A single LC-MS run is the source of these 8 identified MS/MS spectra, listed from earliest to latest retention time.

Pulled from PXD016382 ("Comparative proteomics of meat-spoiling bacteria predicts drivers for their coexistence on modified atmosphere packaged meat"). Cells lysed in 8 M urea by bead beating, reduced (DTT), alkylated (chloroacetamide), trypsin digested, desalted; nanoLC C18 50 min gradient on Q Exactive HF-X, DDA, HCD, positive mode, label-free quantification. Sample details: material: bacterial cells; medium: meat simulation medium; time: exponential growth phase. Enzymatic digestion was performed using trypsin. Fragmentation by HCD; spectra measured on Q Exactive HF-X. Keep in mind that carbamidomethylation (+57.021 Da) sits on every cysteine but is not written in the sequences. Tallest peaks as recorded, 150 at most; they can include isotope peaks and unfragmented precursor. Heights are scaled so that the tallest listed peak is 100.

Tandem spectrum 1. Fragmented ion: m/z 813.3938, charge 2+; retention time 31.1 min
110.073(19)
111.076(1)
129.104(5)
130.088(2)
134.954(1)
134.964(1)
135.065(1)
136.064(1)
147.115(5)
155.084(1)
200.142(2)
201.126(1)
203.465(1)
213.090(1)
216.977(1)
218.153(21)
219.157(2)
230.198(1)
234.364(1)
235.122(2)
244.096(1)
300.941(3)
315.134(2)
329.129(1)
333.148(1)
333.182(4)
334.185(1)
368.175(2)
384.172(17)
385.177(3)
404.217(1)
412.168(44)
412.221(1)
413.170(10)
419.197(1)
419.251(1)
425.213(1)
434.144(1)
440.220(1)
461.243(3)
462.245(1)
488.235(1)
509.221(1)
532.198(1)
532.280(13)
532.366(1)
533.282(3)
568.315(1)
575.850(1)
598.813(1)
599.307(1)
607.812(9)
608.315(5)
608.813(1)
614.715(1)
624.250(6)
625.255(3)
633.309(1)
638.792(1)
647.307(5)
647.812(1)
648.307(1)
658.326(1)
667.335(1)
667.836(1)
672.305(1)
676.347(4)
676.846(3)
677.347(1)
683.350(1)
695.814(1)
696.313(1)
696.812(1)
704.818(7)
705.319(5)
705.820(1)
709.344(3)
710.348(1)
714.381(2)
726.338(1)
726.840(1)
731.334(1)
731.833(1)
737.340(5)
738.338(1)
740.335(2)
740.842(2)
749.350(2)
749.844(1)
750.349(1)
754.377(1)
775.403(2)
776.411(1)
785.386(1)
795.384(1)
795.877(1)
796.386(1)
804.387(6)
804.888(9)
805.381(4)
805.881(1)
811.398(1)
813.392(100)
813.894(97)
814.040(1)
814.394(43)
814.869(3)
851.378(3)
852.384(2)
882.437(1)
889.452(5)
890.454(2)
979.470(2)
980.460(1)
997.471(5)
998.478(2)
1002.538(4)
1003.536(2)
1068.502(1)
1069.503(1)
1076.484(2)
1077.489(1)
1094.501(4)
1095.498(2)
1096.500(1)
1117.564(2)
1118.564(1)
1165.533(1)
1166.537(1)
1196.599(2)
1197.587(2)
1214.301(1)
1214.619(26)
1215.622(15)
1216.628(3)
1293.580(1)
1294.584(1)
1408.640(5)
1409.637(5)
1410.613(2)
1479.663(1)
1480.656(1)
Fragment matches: 110.073: imm. H, 111.076: imm. H isotope, 129.104: y1-H2O, 130.088: y1-NH3, 147.115: y1, 200.142: y2-H2O, 201.126: y2-NH3, 213.090: internal PD, 218.153: y2, 219.157: y2 isotope, 235.122: internal HP, 244.096: internal DAG, 315.134: internal DAGA, 333.182: y3, 334.185: y3 isotope, 384.172: a3, 385.177: a3 isotope, 404.217: y4, 412.168: b3, 413.170: b3 isotope, 440.220: internal PDIN, 461.243: y5, 462.245: y5 isotope, 509.221: b4, 532.280: y6, 533.282: y6 isotope, 568.315: internal PDINK, 598.813: y12-H2O++, 599.307: y12-NH3++, 607.812: y12++, 608.315: y12++ isotope, 608.813: y12++ 2nd isotope, 624.250: b5, 625.255: b5 isotope, 638.792: b12-NH3++, 647.307: y7, 648.307: y7 isotope, 667.335: y13-H2O++, 667.836: y13-H2O++ isotope, 676.347: y13++, 676.846: y13++ isotope, 677.347: y13++ 2nd isotope, 683.350: internal PDINKD, 695.814: b13-H2O++, 696.313: b13-H2O++ isotope, 696.812: b13-H2O++ 2nd isotope, 704.818: b13++, 705.319: b13++ isotope, 705.820: b13++ 2nd isotope, 709.344: a6, 710.348: a6 isotope, 731.334: b14-H2O++, 731.833: b14-NH3++, 737.340: b6, 738.338: b6 isotope, 740.335: b14++, 740.842: b14++ isotope, 775.403: y8, 776.411: y8 isotope, 804.387: p-H2O++, 804.888: p-NH3++, 813.392: p++, 813.894: p++ isotope, 814.394: p++ 2nd isotope, 851.378: b7, 852.384: b7 isotope, 889.452: y9, 890.454: y9 isotope, 979.470: b8, 1002.538: y10, 1003.536: y10 isotope, 1076.484: b9-H2O, 1077.489: b9-H2O isotope, 1094.501: b9, 1095.498: b9 isotope, 1096.500: b9 2nd isotope, 1117.564: y11, 1118.564: y11 isotope, 1165.533: b10, 1166.537: b10 isotope, 1196.599: y12-H2O, 1197.587: y12-NH3, 1214.619: y12, 1215.622: y12 isotope, 1216.628: y12 2nd isotope, 1408.640: b13, 1409.637: b13 isotope, 1479.663: b14, 1480.656: b14 isotope
Candidate: (-17.03)-QYHPDINKDAGADAK
Assignment confidence: confident
Calculated mass: 1624.7481 Da
Matched intensity: 91%
Bonds covered: 13 of 14
Order not shown by the fragments: Q1-Y2

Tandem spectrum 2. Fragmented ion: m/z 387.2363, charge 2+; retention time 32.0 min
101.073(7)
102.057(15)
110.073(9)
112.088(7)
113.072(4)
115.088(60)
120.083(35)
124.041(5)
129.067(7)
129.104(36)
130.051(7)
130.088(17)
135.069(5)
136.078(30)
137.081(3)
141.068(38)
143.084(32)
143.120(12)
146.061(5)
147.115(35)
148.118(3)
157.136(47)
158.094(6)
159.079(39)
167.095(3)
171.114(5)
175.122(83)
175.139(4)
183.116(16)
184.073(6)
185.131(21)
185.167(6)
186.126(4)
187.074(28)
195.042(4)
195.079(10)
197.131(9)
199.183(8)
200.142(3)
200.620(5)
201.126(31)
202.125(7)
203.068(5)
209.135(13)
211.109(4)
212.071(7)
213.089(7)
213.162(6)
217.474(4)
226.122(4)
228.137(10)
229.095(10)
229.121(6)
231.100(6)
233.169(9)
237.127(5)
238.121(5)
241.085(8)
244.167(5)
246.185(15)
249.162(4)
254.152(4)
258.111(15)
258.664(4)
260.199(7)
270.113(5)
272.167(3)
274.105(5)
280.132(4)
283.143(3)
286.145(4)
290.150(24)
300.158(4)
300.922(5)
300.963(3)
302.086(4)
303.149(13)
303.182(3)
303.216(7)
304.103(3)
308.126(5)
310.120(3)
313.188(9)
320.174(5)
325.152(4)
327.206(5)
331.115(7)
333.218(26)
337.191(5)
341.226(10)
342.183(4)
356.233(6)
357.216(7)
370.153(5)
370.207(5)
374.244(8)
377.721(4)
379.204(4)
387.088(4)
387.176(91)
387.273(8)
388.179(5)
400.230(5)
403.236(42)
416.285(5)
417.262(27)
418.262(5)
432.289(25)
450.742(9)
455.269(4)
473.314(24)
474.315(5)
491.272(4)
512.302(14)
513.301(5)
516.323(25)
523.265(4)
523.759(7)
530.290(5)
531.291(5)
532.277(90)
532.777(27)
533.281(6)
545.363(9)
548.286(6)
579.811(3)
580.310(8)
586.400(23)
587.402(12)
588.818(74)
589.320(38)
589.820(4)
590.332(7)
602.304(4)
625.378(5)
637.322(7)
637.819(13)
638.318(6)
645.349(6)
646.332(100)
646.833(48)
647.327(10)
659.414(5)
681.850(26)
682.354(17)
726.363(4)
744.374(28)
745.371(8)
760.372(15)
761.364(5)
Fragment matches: 129.104: y1-H2O, 130.088: y1-NH3, 147.115: y1, 148.118: y1 isotope, 212.071: b2-NH3, 229.095: b2, 246.185: y2, 325.152: b3-NH3, 333.218: y3, 342.183: b3, 432.289: y4, 545.363: y5, 659.414: y6
Candidate: NNLVSVK
Assignment confidence: probable
Calculated mass: 772.4443 Da
Matched intensity: 10%
Bonds covered: 6 of 6
Order not shown by the fragments: none

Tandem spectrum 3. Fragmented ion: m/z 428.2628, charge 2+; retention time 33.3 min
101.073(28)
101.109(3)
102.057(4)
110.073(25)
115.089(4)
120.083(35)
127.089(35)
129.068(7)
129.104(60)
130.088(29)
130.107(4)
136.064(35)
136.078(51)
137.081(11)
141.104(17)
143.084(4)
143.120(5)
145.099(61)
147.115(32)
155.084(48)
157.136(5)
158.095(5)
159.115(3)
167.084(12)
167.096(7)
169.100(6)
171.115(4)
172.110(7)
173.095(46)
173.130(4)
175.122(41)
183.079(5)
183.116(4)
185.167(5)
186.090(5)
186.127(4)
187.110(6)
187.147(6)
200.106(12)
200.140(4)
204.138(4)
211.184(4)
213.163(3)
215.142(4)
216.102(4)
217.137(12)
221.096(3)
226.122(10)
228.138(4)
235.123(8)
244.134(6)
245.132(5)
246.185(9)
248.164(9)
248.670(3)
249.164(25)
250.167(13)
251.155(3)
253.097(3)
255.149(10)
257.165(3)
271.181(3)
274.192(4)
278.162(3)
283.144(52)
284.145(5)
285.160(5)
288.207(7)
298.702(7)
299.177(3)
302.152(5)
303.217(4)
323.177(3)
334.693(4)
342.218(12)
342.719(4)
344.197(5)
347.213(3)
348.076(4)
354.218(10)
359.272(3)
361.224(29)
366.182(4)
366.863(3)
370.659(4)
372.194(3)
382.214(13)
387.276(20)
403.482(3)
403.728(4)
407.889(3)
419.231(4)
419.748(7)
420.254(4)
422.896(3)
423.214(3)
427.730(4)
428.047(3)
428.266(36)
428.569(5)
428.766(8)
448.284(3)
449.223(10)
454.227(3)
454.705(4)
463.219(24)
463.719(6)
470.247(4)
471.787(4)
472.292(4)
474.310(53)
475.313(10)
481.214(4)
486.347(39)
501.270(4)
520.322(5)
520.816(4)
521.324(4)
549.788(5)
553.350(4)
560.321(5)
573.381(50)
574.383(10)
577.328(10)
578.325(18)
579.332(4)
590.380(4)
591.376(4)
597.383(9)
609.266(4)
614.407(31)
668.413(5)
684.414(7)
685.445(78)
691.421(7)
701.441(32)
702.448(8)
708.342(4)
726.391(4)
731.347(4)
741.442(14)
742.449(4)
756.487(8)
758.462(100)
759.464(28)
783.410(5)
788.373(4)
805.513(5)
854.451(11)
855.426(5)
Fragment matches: 158.095: y1-NH3, 175.122: y1, 200.140: a2, 228.138: b2, 257.165: a3, 285.160: b3, 344.197: y3-NH3, 354.218: a4, 361.224: y3, 382.214: b4, 419.748: p-NH3++, 428.266: p++, 428.766: p++ isotope, 474.310: y4, 475.313: y4 isotope, 553.350: y5-H2O
Candidate: NLGPLVSR
Assignment confidence: probable
Calculated mass: 854.4974 Da
Matched intensity: 13%
Bonds covered: 5 of 7
Order not shown by the fragments: N1-L2, V6-S7

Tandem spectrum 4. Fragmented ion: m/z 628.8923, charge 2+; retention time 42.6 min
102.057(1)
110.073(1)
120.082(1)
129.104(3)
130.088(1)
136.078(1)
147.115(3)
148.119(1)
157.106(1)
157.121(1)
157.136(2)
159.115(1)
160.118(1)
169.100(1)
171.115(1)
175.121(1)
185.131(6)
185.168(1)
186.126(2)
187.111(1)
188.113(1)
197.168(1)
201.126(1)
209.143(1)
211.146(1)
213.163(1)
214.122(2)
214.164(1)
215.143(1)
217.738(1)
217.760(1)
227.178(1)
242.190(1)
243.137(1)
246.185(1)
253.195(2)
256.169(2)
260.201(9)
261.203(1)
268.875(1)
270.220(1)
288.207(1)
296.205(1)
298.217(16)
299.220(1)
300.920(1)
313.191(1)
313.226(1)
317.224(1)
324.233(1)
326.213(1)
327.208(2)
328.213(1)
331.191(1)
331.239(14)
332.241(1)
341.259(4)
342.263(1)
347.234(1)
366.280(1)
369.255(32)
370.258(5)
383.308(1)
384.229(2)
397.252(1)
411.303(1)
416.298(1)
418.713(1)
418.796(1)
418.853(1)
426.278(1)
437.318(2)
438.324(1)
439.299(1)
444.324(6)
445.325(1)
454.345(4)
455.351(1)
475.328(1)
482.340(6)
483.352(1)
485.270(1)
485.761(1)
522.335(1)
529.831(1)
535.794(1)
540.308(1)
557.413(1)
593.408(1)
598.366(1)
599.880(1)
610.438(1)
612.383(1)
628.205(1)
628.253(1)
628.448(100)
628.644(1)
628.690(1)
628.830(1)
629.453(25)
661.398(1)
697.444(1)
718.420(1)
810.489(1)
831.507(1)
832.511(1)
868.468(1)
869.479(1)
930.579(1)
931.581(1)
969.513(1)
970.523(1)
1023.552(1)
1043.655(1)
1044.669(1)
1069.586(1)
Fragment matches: 129.104: y1-H2O, 130.088: y1-NH3, 147.115: y1, 148.119: y1 isotope, 186.126: a2, 214.122: b2, 327.208: b3, 328.213: b3 isotope, 347.234: y3, 426.278: b4, 475.328: y4, 522.335: y10++, 661.398: y6, 718.420: y7, 831.507: y8, 832.511: y8 isotope, 930.579: y9, 931.581: y9 isotope, 1043.655: y10
Candidate: NVLVIGADKLSK
Assignment confidence: probable
Calculated mass: 1255.7500 Da
Matched intensity: 7%
Bonds covered: 8 of 11
Order not shown by the fragments: N1-V2, A7-D8, L10-S11

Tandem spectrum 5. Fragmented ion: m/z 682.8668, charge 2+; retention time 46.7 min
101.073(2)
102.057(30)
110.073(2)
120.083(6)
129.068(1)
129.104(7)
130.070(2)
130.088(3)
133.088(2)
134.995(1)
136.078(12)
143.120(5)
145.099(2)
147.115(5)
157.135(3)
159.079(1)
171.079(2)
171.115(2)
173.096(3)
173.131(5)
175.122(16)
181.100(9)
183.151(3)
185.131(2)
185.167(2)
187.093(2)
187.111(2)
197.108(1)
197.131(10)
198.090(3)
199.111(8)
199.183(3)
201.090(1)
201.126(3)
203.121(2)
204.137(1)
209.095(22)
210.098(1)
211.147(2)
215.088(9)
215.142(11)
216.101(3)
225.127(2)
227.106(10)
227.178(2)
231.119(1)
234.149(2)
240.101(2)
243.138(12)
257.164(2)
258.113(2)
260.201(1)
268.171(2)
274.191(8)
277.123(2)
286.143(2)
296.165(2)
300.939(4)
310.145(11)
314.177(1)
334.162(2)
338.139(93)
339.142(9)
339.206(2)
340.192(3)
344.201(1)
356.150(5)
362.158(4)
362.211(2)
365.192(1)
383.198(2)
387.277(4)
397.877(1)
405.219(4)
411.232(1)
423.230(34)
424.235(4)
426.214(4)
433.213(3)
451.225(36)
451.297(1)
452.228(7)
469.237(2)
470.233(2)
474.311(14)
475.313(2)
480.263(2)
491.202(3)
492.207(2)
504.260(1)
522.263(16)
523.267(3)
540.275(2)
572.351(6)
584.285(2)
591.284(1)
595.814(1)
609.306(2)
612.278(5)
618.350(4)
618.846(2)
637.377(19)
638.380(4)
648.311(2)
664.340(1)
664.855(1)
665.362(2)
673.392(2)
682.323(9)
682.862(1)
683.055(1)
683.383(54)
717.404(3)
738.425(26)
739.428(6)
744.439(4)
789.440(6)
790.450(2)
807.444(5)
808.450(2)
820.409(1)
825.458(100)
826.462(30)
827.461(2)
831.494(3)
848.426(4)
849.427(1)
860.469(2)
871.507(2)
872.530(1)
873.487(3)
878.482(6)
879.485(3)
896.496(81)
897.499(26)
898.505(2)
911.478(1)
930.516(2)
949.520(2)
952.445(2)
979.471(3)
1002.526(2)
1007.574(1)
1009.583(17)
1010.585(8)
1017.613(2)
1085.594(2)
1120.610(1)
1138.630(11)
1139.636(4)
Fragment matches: 102.057: a1, 136.078: imm. Y, 157.135: internal LA-CO, 159.079: internal AS, 173.131: internal SI-CO, 175.122: y1, 185.131: internal LA, 199.111: a2, 201.126: internal SI, 209.095: b2-H2O, 210.098: b2-H2O isotope, 215.142: internal EL-CO, 225.127: internal EL-H2O, 227.106: b2, 243.138: internal EL, 257.164: y2-NH3, 274.191: y2, 296.165: internal ELA-H2O, 314.177: internal ELA, 338.139: b3-H2O, 339.142: b3-H2O isotope, 340.192: internal PEL, 356.150: b3, 387.277: y3, 411.232: internal PELA, 451.225: b4-H2O, 452.228: b4-H2O isotope, 469.237: b4, 474.311: y4, 475.313: y4 isotope, 522.263: b5-H2O, 523.267: b5-H2O isotope, 540.275: b5, 618.350: y11++, 618.846: y11++ isotope, 637.377: y5, 638.380: y5 isotope, 682.862: p++, 738.425: y6, 739.428: y6 isotope, 807.444: y7-H2O, 808.450: y7-H2O isotope, 825.458: y7, 826.462: y7 isotope, 827.461: y7 2nd isotope, 878.482: y8-H2O, 879.485: y8-H2O isotope, 896.496: y8, 897.499: y8 isotope, 898.505: y8 2nd isotope, 1009.583: y9, 1010.585: y9 isotope, 1120.610: y10-H2O, 1138.630: y10, 1139.636: y10 isotope
Candidate: EPELASTYSIVR
Assignment confidence: confident
Calculated mass: 1363.6983 Da
Matched intensity: 67%
Bonds covered: 11 of 11
Order not shown by the fragments: none

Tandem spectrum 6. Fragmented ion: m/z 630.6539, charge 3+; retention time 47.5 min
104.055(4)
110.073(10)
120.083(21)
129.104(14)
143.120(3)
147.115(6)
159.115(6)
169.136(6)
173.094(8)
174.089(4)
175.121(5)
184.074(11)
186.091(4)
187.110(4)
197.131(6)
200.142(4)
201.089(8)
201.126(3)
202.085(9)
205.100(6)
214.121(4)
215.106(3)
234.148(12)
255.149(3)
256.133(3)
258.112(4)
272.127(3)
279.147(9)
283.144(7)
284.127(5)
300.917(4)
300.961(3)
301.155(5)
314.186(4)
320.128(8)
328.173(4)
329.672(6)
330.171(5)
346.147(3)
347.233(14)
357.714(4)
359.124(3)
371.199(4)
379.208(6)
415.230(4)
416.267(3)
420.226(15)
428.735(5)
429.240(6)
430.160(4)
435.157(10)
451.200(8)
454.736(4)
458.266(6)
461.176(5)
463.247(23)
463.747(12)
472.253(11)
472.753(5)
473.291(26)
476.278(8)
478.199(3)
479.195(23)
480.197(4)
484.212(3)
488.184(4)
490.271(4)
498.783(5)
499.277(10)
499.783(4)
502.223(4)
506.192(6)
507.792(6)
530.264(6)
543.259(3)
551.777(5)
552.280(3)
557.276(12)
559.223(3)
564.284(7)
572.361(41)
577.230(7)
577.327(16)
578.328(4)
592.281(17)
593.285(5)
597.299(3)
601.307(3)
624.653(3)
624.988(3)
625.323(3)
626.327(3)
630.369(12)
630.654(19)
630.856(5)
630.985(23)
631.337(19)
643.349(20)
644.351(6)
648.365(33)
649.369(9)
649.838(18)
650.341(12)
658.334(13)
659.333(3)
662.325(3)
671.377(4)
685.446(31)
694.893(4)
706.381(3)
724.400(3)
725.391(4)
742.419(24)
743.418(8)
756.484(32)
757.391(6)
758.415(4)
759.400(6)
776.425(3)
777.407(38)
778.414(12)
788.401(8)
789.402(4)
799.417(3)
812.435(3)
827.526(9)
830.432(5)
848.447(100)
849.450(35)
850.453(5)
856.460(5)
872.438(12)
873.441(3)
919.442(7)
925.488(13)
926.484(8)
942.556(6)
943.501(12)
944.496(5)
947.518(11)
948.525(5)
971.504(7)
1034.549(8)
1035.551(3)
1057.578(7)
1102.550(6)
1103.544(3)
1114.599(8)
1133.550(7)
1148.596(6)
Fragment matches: 104.055: imm. M, 110.073: imm. H, 175.121: y1, 279.147: y5++, 329.672: y6++, 330.171: y6++ isotope, 379.208: y7++, 420.226: y4, 451.200: a4, 479.195: b4, 480.197: b4 isotope, 543.259: y10-NH3++, 551.777: y10++, 552.280: y10++ isotope, 564.284: a5, 592.281: b5, 593.285: b5 isotope, 601.307: y11++, 624.653: p-H2O+++, 624.988: p-H2O+++ isotope, 625.323: p-H2O+++ 2nd isotope, 630.654: p+++, 630.985: p+++ isotope, 649.838: y12++, 650.341: y12++ isotope, 658.334: y6, 659.333: y6 isotope, 706.381: y13++, 788.401: b7, 789.402: b7 isotope, 872.438: y8, 873.441: y8 isotope, 919.442: b8, 971.504: y9, 1102.550: y10, 1133.550: b10
Candidate: (-17.03)-QETHLPVMVDVTHSTGR
Assignment confidence: confident
Calculated mass: 1888.9101 Da
Matched intensity: 22%
Bonds covered: 11 of 16
Order not shown by the fragments: Q1-H4, S14-G16
Likely interfering peptide: ANKTDLVNSVAEATELSK, 3+, precursor 630.67. Ions: 147.115: y1, 186.091: b2, 234.148: y2, 314.186: b3, 347.233: y3, 476.278: y4, 530.264: b5, 577.327: y5, 643.349: b6, 648.365: y6, 742.419: b7, 777.407: y7, 848.447: y8, 856.460: b8, 943.501: b9, 947.518: y9, 1034.549: y10, 1148.596: y11

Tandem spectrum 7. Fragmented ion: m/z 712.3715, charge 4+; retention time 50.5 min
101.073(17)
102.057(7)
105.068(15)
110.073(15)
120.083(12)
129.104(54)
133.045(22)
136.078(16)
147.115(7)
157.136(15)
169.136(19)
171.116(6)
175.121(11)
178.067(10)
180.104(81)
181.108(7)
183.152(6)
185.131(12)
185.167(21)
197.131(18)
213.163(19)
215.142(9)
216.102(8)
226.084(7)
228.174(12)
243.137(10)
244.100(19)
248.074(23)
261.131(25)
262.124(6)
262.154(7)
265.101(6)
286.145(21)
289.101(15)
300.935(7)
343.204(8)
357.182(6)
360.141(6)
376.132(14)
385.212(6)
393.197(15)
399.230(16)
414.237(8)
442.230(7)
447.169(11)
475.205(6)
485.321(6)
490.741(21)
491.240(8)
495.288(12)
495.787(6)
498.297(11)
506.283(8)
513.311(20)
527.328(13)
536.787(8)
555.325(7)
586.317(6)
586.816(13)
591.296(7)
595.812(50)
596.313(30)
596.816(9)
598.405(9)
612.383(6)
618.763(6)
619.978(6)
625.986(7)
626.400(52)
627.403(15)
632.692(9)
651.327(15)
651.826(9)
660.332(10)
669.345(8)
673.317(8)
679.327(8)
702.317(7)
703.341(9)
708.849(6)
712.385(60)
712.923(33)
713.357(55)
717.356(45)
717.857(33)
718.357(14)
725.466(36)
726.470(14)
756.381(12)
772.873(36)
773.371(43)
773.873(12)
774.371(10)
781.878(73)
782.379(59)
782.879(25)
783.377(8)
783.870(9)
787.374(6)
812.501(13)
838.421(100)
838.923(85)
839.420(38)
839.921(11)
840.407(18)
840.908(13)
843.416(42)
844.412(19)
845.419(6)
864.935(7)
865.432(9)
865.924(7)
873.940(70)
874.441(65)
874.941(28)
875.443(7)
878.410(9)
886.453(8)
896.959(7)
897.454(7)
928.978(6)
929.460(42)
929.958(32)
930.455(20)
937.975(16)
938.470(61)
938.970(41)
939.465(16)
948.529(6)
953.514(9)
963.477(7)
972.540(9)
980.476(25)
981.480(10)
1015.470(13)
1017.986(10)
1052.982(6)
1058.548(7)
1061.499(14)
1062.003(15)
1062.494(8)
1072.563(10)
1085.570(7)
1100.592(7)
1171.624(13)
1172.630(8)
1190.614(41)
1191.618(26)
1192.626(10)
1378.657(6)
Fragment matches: 101.073: imm. Q, 102.057: imm. E, 110.073: imm. H, 133.045: imm. C(cam), 136.078: imm. Y, 157.136: internal AL-CO, 171.116: internal GL, 175.121: y1, 185.131: internal AL, 185.167: internal IV-CO, 213.163: internal IV, 215.142: internal LE-CO, 228.174: b2, 243.137: internal LE, 248.074: internal SC, 262.154: y2, 286.145: internal DGL, 289.101: internal CQ, 343.204: b3, 357.182: internal LEN, 360.141: internal CQA, 376.132: internal SCQ, 393.197: y3, 399.230: internal DGLI, 447.169: internal SCQA, 475.205: internal VSCQ, 490.741: y8++, 491.240: y8++ isotope, 506.283: y4, 513.311: b5, 586.317: b11++, 595.812: y10++, 596.313: y10++ isotope, 596.816: y10++ 2nd isotope, 598.405: a6, 626.400: b6, 627.403: b6 isotope, 660.332: y11++, 669.345: y5, 708.849: y12-NH3++, 717.356: y12++, 717.857: y12++ isotope, 718.357: y12++ 2nd isotope, 725.466: b7, 726.470: b7 isotope, 756.381: y6, 772.873: y13-H2O++, 773.371: y13-NH3++, 773.873: y13-NH3++ isotope, 774.371: y13-NH3++ 2nd isotope, 781.878: y13++, 782.379: y13++ isotope, 782.879: y13++ 2nd isotope, 783.377: y13++ 3rd isotope, 812.501: b8, 838.421: y14++, 838.923: y14++ isotope, 839.420: y14++ 2nd isotope, 839.921: y14++ 3rd isotope, 843.416: y7, 844.412: y7 isotope, 845.419: y7 2nd isotope, 864.935: y15-H2O++, 865.432: y15-NH3++, 873.940: y15++, 874.441: y15++ isotope, 874.941: y15++ 2nd isotope, 875.443: y15++ 3rd isotope, 929.460: y16-NH3++, 929.958: y16-NH3++ isotope, 930.455: y16-NH3++ 2nd isotope, 937.975: y16++, 972.540: b9, 980.476: y8, 981.480: y8 isotope, 1017.986: y17++, 1052.982: y18-NH3++, 1061.499: y18++, 1062.003: y18++ isotope, 1100.592: b10, 1171.624: b11, 1172.630: b11 isotope, 1190.614: y10, 1191.618: y10 isotope, 1192.626: y10 2nd isotope
Candidate: VKDGLIVSCQALENEPLHSSYIMSR
Assignment confidence: confident
Calculated mass: 2845.4102 Da
Matched intensity: 66%
Bonds covered: 21 of 24
Order not shown by the fragments: V1-K2, G4-L5, P16-L17

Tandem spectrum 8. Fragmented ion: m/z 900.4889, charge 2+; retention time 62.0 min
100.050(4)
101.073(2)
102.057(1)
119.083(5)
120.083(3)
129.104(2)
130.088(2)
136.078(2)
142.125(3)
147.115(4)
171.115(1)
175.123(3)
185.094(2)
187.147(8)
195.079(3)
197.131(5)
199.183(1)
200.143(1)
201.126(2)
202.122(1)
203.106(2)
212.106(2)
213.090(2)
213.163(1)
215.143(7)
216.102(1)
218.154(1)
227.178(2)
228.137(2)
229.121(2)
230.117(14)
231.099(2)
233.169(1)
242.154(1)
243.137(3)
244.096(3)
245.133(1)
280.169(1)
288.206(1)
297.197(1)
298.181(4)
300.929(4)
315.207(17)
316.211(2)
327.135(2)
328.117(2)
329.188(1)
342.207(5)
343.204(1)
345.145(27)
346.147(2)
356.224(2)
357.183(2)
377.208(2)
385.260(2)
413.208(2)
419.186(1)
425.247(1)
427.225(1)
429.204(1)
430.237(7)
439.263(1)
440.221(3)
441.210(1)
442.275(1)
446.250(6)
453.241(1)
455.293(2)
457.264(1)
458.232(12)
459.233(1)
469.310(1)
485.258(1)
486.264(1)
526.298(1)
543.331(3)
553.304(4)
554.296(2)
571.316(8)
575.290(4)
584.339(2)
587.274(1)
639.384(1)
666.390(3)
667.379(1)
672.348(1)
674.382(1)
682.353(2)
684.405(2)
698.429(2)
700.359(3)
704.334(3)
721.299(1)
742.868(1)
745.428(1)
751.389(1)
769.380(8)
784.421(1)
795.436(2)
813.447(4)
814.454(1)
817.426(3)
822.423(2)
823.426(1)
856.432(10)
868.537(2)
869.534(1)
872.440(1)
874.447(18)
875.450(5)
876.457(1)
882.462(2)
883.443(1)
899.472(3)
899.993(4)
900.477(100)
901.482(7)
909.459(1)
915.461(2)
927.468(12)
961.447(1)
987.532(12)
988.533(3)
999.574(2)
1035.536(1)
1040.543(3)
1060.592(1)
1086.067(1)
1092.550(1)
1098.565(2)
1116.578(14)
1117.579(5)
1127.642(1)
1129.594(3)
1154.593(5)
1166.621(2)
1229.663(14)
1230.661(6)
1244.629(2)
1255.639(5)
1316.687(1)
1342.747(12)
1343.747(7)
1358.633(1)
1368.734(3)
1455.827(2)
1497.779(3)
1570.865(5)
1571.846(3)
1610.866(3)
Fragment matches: 101.073: imm. Q, 102.057: imm. E, 129.104: y1-H2O, 130.088: y1-NH3, 147.115: y1, 171.115: internal IG, 199.183: internal IL-CO, 200.143: y2-H2O, 201.126: y2-NH3, 202.122: a2, 212.106: b2-H2O, 213.090: b2-NH3, 215.143: internal LE-CO, 216.102: internal QD-CO, 218.154: y2, 227.178: internal IL, 229.121: internal DI, 230.117: b2, 243.137: internal LE, 244.096: internal QD, 297.197: y3-H2O, 298.181: y3-NH3, 315.207: y3, 316.211: y3 isotope, 327.135: b3-H2O, 328.117: b3-NH3, 342.207: internal DIL, 345.145: b3, 346.147: b3 isotope, 356.224: internal LLE, 357.183: internal QDI, 429.204: internal GLEE, 430.237: a4, 440.221: b4-H2O, 446.250: y4, 455.293: internal DILL, 458.232: b4, 459.233: b4 isotope, 469.310: internal ILLE, 553.304: b5-H2O, 554.296: b5-NH3, 571.316: b5, 575.290: y5, 666.390: b6-H2O, 667.379: b6-NH3, 684.405: b6, 704.334: y6, 795.436: b7-H2O, 813.447: b7, 814.454: b7 isotope, 817.426: y7, 856.432: y8-H2O, 874.447: y8, 875.450: y8 isotope, 876.457: y8 2nd isotope, 987.532: y9, 988.533: y9 isotope, 1098.565: y10-H2O, 1116.578: y10, 1117.579: y10 isotope, 1229.663: y11, 1230.661: y11 isotope, 1342.747: y12, 1343.747: y12 isotope, 1455.827: y13, 1570.865: y14
Candidate: TQDILLEIGLEEMPAK
Assignment confidence: confident
Calculated mass: 1798.9387 Da
Matched intensity: 52%
Bonds covered: 14 of 15
Order not shown by the fragments: T1-Q2